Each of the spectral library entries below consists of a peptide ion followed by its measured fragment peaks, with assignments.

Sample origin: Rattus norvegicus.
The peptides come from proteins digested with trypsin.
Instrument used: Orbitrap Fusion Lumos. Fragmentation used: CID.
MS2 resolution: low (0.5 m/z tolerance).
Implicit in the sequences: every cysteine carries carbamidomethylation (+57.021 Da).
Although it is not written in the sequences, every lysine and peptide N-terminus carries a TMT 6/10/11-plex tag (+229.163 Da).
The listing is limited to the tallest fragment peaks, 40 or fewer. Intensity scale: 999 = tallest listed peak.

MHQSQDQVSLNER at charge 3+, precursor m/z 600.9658
313.65, 174 b3²⁺
348.28, 71
357.18, 171 b4²⁺
365.79, 55
412.35, 150
414.27, 59 y7-H2O²⁺
418.19, 87 y3
421.34, 186 b5²⁺
470.25, 93
478.80, 648 b6²⁺
487.31, 148
498.26, 293 b2
528.73, 101
531.30, 121 y4
534.33, 118
535.73, 72 y9-H2O²⁺
542.88, 999 b7²⁺
569.37, 104
578.36, 181
583.49, 157 b8-H2O²⁺
589.40, 404
591.69, 59
592.37, 518 b8²⁺
595.12, 483 parent-H2O³⁺
618.29, 865 y5
619.21, 138 y5+i
626.49, 186
634.65, 61
635.74, 66 b9²⁺
643.31, 77 y11-H2O²⁺
644.08, 72
652.44, 60 y11²⁺
713.31, 101 b4
717.35, 401 y6
813.94, 54 b12²⁺
828.40, 79 y7-NH3
845.39, 250 y7
846.43, 89 y7+i
960.48, 257 y8
1088.61, 62 y9
Posterior probability: 0.99

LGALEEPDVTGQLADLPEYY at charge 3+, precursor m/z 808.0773
345.22, 86 y2
390.20, 127
471.26, 46 b3
571.25, 999 y4
572.22, 246 y4+i
577.45, 71 b9²⁺
584.38, 49 b4
586.25, 47
598.34, 54
618.34, 62
627.94, 179 b10²⁺
647.42, 53 b11-H2O²⁺
684.28, 75 y5
693.46, 101
699.32, 49
713.41, 132 b5
720.63, 88 b12²⁺
725.84, 227
747.93, 108
768.26, 52
777.17, 774 b13²⁺
790.43, 88
799.46, 87 y6
812.58, 117 b14²⁺
842.51, 415 b6
843.48, 107 b6+i
861.27, 110 b15-H2O²⁺
870.24, 888 b15²⁺ or y7
871.32, 95
897.49, 85
917.75, 98 b16-H2O²⁺
926.49, 739 b16²⁺
927.12, 797
1010.52, 72
1039.83, 107 b18²⁺
1054.69, 44 b8
1121.44, 212 b19²⁺
1153.71, 214 b9
1154.69, 98 b9+i
1852.06, 44 b16
Posterior probability: 0.99

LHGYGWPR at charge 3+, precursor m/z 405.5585
136.12, 124 Y immonium
193.19, 180
221.14, 97
226.74, 438
230.14, 63
240.75, 676 b2²⁺
255.28, 104
269.27, 393 b3²⁺
272.20, 235 y2
293.44, 49
315.29, 73 a1
336.81, 846
339.84, 78 y5²⁺
343.22, 242 b1
344.16, 43
350.87, 329 b4²⁺
357.16, 37
359.25, 50
368.32, 63 y6²⁺
376.19, 54
379.36, 237 b5²⁺
385.33, 48
396.94, 75
399.71, 294 parent-H2O³⁺
450.39, 45
458.35, 351 y3
459.27, 59 y3+i
463.65, 44
472.44, 91 b6²⁺
480.30, 402 b2
481.25, 104 b2+i
515.22, 999 y4
516.19, 337 y4+i
537.27, 280 b3
538.28, 73 b3+i
678.30, 165 y5
679.29, 95 y5+i
735.32, 283 y6
736.35, 130 y6+i
757.39, 38 b5
Posterior probability: 0.99